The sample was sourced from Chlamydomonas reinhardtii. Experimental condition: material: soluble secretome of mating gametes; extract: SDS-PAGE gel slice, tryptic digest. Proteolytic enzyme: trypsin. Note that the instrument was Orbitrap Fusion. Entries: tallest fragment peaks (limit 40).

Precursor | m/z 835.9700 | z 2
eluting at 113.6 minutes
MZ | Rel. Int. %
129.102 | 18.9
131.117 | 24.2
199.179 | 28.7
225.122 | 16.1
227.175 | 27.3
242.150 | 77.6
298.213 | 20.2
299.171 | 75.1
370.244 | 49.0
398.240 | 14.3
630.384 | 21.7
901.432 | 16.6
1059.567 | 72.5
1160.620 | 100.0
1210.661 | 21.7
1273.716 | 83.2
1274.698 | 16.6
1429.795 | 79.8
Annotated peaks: 129.102: y1-H2O, 199.179: int IL-CO, 225.122: b2-NH3, 227.175: int IL, 242.150: b2, 299.171: b3, 370.244: a4, 398.240: b4, 630.384: y5, 1059.567: y9, 1160.620: y10, 1273.716: y11, 1429.795: y13
Best match: LQGVLTSNEVQEILK (high, 90%)
PTMs: none
Chemical formula: C73H127N19O25
Calculated mass: 1669.9251 Da
Explained intensity: 87%
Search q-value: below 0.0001
Source protein: Glycerol-3-phosphate dehydrogenase [NAD(+)] (CHLRE_10g421700v5, A0A2K3D977)
Species: Chlamydomonas reinhardtii
Observed mass: 1669.925 Da
Residues the ladder does not order: L1-Q2, S7-V10, Q11-K15